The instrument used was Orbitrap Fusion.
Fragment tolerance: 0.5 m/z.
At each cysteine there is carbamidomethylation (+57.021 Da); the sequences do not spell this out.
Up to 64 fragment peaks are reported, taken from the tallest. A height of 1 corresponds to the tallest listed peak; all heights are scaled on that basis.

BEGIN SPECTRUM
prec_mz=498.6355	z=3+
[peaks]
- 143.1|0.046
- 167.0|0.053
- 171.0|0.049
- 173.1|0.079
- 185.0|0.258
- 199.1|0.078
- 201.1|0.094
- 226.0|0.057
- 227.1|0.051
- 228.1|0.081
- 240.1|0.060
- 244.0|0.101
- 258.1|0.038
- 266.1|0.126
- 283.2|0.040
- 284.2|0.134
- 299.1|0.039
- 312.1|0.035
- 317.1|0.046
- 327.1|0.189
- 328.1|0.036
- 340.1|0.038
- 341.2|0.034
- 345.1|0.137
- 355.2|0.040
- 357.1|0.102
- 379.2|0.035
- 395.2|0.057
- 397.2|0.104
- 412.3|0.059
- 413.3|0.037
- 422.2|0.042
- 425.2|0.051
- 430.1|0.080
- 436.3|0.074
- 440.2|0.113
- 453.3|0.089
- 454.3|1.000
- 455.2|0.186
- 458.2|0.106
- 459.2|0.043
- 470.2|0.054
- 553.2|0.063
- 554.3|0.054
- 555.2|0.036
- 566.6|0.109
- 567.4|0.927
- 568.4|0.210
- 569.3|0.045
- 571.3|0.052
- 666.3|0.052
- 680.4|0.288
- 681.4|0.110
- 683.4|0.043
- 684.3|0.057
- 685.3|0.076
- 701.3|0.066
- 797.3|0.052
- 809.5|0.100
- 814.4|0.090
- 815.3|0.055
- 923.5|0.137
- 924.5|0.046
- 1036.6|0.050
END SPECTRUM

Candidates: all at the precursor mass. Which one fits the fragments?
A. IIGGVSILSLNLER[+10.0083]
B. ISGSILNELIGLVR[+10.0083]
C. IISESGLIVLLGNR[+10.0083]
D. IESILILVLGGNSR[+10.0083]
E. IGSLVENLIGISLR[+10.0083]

B, namely ISGSILNELIGLVR[+10.0083]. b and y ions matched in the spectrum: 6 for A, 20 for B, 6 for C, 4 for D and 5 for E.

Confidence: confident
Ion assignments: y1-H2O+ (167.0), a2+ (173.1), y1+ (185.0), y3++ (199.1), b2+ (201.1), y4++ (228.1), b3-H2O+ (240.1), b3+ (258.1), y2-H2O+ (266.1), y2+ (284.2), a4+ (317.1), b4-H2O+ (327.1), b4+ (345.1), y3-H2O+ (379.2), y3+ (397.2), y4-H2O+ (436.3), b5-H2O+ (440.2), y8-H2O++ (453.3), y4+ (454.3), y4+ 13C (455.2), b5+ (458.2), b5+ 13C (459.2), y10-H2O++ (566.6), y5+ (567.4), y5+ 13C (568.4), b6+ (571.3), y6+ (680.4), y6+ 13C (681.4), b7+ (685.3), b8-NH3+ (797.3), y7+ (809.5), b8+ (814.4), b8+ 13C (815.3), y8+ (923.5), y8+ 13C (924.5), y9+ (1036.6)